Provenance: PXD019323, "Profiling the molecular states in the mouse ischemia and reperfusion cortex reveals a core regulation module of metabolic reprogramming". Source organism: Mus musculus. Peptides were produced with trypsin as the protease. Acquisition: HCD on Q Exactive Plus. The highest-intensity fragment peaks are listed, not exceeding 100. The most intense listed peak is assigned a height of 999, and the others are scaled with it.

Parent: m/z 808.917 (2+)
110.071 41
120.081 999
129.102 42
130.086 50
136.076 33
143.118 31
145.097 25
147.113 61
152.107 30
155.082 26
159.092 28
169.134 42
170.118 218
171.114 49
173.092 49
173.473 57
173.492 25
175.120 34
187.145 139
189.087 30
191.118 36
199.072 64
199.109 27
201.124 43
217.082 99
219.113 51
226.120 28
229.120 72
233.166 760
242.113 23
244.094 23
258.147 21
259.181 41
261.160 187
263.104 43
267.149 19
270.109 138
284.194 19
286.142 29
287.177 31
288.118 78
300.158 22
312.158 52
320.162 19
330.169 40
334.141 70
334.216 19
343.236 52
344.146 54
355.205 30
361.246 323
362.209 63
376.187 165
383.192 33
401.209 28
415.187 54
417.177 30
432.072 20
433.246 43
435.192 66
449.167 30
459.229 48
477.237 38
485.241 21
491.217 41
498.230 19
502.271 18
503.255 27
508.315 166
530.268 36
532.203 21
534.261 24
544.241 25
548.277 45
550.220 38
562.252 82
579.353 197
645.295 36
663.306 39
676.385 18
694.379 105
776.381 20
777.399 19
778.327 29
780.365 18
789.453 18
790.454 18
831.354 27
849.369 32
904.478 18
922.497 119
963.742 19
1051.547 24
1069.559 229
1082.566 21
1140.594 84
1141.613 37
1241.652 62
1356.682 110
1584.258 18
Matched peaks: 120.081 -> F immonium | 129.102 -> y1-H2O+ | 130.086 -> y1-NH3+ | 145.097 -> internal TA-CO | 147.113 -> y1+ | 155.082 -> internal TA-H2O | 173.092 -> internal TA | 189.087 -> internal DT-CO | 191.118 -> internal AF-CO | 199.072 -> internal DT-H2O | 201.124 -> internal LD-CO | 217.082 -> internal DT | 219.113 -> internal AF | 229.120 -> internal LD | 233.166 -> a2+ | 261.160 -> b2+ | 263.104 -> internal FD | 270.109 -> internal DTA-H2O | 288.118 -> internal DTA | 300.158 -> internal LDA | 312.158 -> internal LDT-H2O | 320.162 -> internal TAF | 330.169 -> internal LDT | 334.141 -> internal AFD | 334.216 -> internal FK(hib)-CO | 343.236 -> y2-H2O+ | 344.146 -> internal DLD | 361.246 -> y2+ | 362.209 -> internal FK(hib) | 376.187 -> b3+ | 415.187 -> internal DLDA | 433.246 -> internal AFK(hib) | 435.192 -> internal DTAF | 459.229 -> b4-H2O+ | 477.237 -> b4+ | 491.217 -> internal FDLD | 508.315 -> y3+ | 530.268 -> b5-H2O+ | 548.277 -> b5+ | 579.353 -> y4+ | 694.379 -> y5+ | 789.453 -> y6-H2O+ | 904.478 -> y7-H2O+ | 922.497 -> y7+ | 1051.547 -> y8-H2O+ | 1069.559 -> y8+ | 1140.594 -> y9+ | 1241.652 -> y10+ | 1356.682 -> y11+
Proposed sequence: FLDTAFDLDAFK(hib)K (90%)
Mods: hydroxyisobutyrylation on K12; Molecular formula: C77H113N15O23; Calculated mass: 1615.8134 Da; Backbone bonds with an ion: 10 of 12; Protein's organism: Mus musculus; Neutral mass: 1615.819 Da; Stretches of unproven order: F1-L2, D7-L8